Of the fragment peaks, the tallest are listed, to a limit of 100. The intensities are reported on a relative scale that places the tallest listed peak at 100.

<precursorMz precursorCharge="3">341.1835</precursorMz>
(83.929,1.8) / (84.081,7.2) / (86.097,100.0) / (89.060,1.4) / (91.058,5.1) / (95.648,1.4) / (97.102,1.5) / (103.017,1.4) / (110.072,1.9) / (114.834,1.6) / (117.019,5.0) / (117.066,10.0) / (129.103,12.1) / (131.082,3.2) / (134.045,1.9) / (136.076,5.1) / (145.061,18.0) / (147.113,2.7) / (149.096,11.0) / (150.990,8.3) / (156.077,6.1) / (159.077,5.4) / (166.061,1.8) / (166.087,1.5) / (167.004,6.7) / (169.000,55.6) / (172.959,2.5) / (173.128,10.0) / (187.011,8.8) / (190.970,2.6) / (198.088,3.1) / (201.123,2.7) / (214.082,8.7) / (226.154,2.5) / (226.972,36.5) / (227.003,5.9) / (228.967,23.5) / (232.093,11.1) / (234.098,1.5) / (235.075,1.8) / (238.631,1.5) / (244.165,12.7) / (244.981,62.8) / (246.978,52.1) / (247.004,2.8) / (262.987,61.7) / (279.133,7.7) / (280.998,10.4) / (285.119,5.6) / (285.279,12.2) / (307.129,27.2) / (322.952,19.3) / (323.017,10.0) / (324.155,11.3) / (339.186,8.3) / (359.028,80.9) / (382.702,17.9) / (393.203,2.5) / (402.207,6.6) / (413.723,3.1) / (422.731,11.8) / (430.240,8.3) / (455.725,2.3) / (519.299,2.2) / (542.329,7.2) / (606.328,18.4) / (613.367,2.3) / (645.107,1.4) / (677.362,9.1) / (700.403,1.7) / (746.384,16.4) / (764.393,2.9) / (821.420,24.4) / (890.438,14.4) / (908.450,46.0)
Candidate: ISGSASM[Oxidation]KPK, probability 99%
Chemical formula: C42H76N12O15S; Precursor error: +1.3 ppm; Explained intensity: 35%; Backbone bonds with an ion: 8 of 9; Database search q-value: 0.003; Precursor neutral mass: 1020.529 Da; Order not shown by the fragments: M7-K8
Identified fragments: 84.081 [K-NH3 immonium], 86.097 [L/I immonium], 129.103 [y1-H2O], 147.113 [y1], 173.128 [a2], 201.123 [b2], 214.082 [int. SGS-H2O], 226.154 [y2-H2O], 232.093 [int. SGS], 244.165 [y2], 339.186 [y6^2], 382.702 [y7^2], 402.207 [y8-H2O^2], 519.299 [y4], 542.329 [y5-CH4SO], 606.328 [y5], 613.367 [y6-CH4SO], 677.362 [y6], 700.403 [y7-CH4SO], 746.384 [y7-H2O], 764.393 [y7], 821.420 [y8], 890.438 [y9-H2O], 908.450 [y9]

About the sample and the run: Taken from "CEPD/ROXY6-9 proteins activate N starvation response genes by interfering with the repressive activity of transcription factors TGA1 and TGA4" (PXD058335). The sample was sourced from Arabidopsis thaliana. Experimental condition: strain: Col-0; material: root; treatment: biotin 150 µM, 1 h; extract: streptavidin pull-down of biotinylated proteins. Digested with trypsin. Acquisition was done on Q Exactive HF. The software merged each recognised isotope cluster into one peak at charge 1.